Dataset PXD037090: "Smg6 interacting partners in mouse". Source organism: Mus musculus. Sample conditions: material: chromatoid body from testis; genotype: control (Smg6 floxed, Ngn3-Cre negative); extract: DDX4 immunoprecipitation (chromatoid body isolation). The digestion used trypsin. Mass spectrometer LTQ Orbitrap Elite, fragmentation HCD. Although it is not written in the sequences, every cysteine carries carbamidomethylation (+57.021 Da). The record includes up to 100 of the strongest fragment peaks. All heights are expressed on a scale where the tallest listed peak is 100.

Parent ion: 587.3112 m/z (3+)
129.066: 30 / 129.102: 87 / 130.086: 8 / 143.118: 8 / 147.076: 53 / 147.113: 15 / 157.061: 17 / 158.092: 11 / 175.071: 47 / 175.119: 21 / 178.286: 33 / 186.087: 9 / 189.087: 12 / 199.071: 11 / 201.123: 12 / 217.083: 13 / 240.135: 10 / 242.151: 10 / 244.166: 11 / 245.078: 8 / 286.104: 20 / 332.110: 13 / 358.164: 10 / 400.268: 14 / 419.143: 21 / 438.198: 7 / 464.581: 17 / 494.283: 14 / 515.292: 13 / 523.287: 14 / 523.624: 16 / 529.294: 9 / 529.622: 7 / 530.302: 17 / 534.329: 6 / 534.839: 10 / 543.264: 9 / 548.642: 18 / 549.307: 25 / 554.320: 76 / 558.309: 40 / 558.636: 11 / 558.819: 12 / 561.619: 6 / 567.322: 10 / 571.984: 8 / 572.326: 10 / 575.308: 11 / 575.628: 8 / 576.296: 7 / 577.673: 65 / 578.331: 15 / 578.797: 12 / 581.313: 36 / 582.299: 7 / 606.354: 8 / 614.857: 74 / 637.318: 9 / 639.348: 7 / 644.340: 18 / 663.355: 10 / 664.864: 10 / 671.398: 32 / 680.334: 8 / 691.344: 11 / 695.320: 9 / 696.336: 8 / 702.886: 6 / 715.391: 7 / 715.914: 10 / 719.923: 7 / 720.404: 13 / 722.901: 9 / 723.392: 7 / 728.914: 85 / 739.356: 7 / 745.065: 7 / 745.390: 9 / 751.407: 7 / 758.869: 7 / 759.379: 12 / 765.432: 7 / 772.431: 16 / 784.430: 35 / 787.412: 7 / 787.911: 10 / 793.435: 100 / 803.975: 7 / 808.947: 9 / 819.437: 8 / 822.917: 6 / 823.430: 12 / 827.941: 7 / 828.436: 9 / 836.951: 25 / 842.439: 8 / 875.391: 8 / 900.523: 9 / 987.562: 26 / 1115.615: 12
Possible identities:
#1 SSEDIIQSKKEDRPK (confident)
Chemical formula: C73H126N22O28 | Mass error: +0.3 ppm | Bonds covered: 14 of 14 | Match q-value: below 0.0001 | Species: Mus musculus | Stretches of unproven order: none
Fragment matches: 129.102 [y1-H2O]; 130.086 [y1-NH3]; 147.076 [a2]; 147.113 [y1]; 157.061 [b2-H2O]; 175.071 [b2]; 189.087 [internal SE-CO]; 199.071 [internal SE-H2O]; 217.083 [internal SE]; 242.151 [internal IQ]; 244.166 [y2]; 245.078 [internal ED]; 286.104 [b3-H2O]; 332.110 [internal SED]; 358.164 [internal EDI]; 400.268 [y3]; 419.143 [b4]; 494.283 [y8++]; 515.292 [y4]; 529.294 [y13+++]; 549.307 [y9-H2O++]; 558.309 [y9++]; 581.313 [p-H2O+++]; 614.857 [y10++]; 644.340 [y5]; 671.398 [y11++]; 720.404 [y12-NH3++]; 728.914 [y12++]; 758.869 [b13++]; 772.431 [y6]; 784.430 [y13-H2O++]; 793.435 [y13++]; 827.941 [y14-H2O++]; 828.436 [y14-NH3++]; 836.951 [y14++]; 900.523 [y7]; 987.562 [y8]; 1115.615 [y9]